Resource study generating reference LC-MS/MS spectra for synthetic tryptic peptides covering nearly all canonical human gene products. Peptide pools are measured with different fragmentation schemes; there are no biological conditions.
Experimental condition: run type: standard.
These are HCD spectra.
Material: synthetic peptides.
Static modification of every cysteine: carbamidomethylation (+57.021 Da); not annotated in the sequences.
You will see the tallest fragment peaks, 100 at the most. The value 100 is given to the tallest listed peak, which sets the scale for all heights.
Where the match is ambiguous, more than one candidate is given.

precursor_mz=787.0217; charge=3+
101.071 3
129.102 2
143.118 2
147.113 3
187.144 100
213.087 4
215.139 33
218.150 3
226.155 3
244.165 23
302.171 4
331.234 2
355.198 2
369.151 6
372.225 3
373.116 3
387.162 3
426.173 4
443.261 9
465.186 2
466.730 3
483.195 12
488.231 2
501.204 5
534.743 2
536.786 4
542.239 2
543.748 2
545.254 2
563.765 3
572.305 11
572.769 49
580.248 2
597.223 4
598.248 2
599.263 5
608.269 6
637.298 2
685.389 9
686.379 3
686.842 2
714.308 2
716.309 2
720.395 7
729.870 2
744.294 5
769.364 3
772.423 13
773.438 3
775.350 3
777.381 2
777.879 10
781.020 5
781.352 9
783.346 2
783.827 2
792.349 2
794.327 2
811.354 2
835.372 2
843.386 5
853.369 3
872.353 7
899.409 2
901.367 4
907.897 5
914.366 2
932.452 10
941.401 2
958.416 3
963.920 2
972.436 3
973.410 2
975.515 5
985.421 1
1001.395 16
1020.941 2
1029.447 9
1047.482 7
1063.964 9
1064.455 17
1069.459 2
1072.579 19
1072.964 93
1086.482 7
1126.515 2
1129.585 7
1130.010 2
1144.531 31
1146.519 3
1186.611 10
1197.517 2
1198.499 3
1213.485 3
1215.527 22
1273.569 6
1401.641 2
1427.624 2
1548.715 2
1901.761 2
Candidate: TLSNEEHFQEPDCSLEAQPK, 99%
Calculated mass: 2358.0434 Da | Order not shown by the fragments: T1-L2
Fragment assignments:
- 147.113: y1 +K
- 244.165: y2 +P
- 372.225: y3 +Q
- 443.261: y4 +A
- 572.305: y5 +E
- 685.389: y6 +L
- 772.423: y7 +S
- 932.452: y8 +C
- 466.730: y8^2
- 1047.482: y9 +D
- 1144.531: y10 +P
- 572.769: y10^2
- 1273.569: y11 +E
- 637.298: y11^2
- 1401.641: y12 +Q
- 1548.715: y13 +F
- 843.386: y14^2 +H
- 907.897: y15^2 +E
- 972.436: y16^2 +E
- 1029.447: y17^2 +N
- 1072.964: y18^2 +S
- 215.139: b2 +TL
- 302.171: b3 +S
- 545.254: b5 +NE
- 811.354: b7 +EH
- 958.416: b8 +F
- 1086.482: b9 +Q
- 543.748: b9^2
- 1215.527: b10 +E
- 608.269: b10^2
- 1427.624: b12 +PD
- 714.308: b12^2
- 794.327: b13^2 +C
- 129.102: y1-H2O
- 226.155: y2-H2O
- 355.198: y3-NH3
- 1126.515: y10-H2O
- 563.765: y10-H2O^2
- 963.920: y16-NH3^2
- 1020.941: y17-NH3^2
- 1063.964: y18-H2O^2
- 1064.455: y18-NH3^2
- 941.401: b8-NH3
- 1069.459: b9-NH3
- 534.743: b9-H2O^2
- 1197.517: b10-H2O
- 1198.499: b10-NH3
- 599.263: b10-H2O^2
- 985.421: b17-H2O^2
- 187.144: a2
- 781.020: precursor-H2O^3
- 781.352: precursor-NH3^3
- 213.087: PD internal
- 373.116: PDC internal
- 542.239: EHFQ internal
- 101.071: imm Q